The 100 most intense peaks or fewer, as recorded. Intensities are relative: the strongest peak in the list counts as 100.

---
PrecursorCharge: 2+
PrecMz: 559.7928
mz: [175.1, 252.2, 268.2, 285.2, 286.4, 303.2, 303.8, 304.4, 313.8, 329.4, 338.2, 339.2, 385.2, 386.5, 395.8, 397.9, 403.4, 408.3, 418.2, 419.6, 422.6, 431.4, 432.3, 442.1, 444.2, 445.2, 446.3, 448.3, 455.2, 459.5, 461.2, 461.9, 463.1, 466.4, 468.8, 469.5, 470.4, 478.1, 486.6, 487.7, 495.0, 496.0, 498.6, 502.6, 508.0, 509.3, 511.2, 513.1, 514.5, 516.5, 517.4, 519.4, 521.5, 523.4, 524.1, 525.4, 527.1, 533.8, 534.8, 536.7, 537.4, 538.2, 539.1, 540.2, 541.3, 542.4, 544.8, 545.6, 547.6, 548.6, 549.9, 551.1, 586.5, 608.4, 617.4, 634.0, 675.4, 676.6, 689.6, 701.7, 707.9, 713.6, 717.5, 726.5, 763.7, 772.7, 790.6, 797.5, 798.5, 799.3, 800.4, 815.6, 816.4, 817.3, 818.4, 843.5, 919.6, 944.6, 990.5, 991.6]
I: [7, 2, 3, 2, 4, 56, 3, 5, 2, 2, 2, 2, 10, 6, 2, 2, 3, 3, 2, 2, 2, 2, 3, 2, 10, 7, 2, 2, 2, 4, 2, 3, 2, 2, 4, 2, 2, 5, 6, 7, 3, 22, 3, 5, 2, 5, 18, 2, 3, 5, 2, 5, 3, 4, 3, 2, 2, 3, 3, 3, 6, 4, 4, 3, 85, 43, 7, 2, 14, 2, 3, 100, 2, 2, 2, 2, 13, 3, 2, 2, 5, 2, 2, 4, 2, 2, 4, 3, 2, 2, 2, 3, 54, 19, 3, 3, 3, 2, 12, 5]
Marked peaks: 175.1 y1; 285.2 y2-H2O; 303.2 y2; 444.2 b4; 496.0 y9(2+); 551.1 prec-H2O(2+); 675.4 y6; 676.6 y6 isotope; 799.3 b8-NH3; 816.4 b8; 817.3 b8 isotope; 944.6 b9; 990.5 y9; 991.6 y9 isotope
Top hit: KAEDSAVDKR
Est. probability: 99%
Mods: none | Calculated monoisotopic mass: 1117.5728 Da | Bond coverage: 4 of 9 | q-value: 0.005 | Measured neutral mass: 1117.571 Da | Order not fixed by the main ion series: A2-D4, S5-D8

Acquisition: organism=Mus musculus. The sample: strain: Neuro2A; material: cells; extract: FLAG immunoprecipitate. Cleavage enzyme: trypsin. The instrument in this experiment was LTQ Orbitrap. Fragment masses are of low resolution, good to about 0.5 m/z.